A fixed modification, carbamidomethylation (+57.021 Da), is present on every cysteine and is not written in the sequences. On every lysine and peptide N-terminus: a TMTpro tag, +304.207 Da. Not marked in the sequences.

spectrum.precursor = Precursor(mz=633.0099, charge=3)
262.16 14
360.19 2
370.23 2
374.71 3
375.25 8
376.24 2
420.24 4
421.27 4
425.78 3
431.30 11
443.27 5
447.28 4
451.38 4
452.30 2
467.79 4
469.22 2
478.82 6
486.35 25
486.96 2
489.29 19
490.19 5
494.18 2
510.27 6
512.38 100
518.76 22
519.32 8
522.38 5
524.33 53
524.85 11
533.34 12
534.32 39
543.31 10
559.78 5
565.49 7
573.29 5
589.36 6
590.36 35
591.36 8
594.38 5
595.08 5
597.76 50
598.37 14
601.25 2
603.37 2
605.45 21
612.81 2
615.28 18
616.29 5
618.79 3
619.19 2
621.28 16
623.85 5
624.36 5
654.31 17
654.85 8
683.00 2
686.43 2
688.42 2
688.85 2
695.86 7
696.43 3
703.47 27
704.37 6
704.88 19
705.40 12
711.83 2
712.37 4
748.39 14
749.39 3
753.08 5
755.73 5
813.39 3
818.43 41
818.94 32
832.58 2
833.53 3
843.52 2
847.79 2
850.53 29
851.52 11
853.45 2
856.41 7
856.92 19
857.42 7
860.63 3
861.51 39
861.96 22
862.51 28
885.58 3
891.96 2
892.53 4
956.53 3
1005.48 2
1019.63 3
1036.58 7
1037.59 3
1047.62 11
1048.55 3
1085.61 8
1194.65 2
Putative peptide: AAEDGLWFITNLSR
Confidence: almost certain, 99%
Other contenders: none close
Monoisotopic mass: 1896.0066 Da
Backbone bonds with an ion: 10 of 13
Protein: Putative cytochrome P450 hydroxylase (KY5_0292c, A0A291Q0P5)
Protein positions: 509-522
Species: Streptomyces formicae
Observed mass: 1896.008 Da
Stretches of unproven order: A1-A2, E3-G5
Fragment annotation: 262.16 = y2, 375.25 = y3, 489.29 = y4, 590.36 = y5, 703.47 = y6, 850.53 = y7, 425.78 = y7^2, 1036.58 = y8, 518.76 = y8^2, 447.28 = b2, 748.39 = b5, 861.51 = b6, 431.30 = b6^2, 1047.62 = b7, 524.33 = b7^2, 1194.65 = b8, 597.76 = b8^2, 654.31 = b9^2, 704.88 = b10^2, 818.43 = b12^2, 861.96 = b13^2, 573.29 = y5-NH3, 490.19 = y4 isotope, 591.36 = y5 isotope, 704.37 = y6 isotope, 749.39 = b5 isotope, 851.52 = y7 isotope, 1037.59 = y8 isotope, 1048.55 = b7 isotope

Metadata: The sample is from Streptomyces formicae. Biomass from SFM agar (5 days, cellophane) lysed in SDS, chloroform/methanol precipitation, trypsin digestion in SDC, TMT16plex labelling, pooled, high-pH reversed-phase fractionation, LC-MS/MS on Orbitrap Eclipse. Proteolysis was carried out with trypsin. Mass spectrometer: Orbitrap Eclipse. Fragmentation method: CID. The fragment scans are low resolution (about ±0.5 m/z).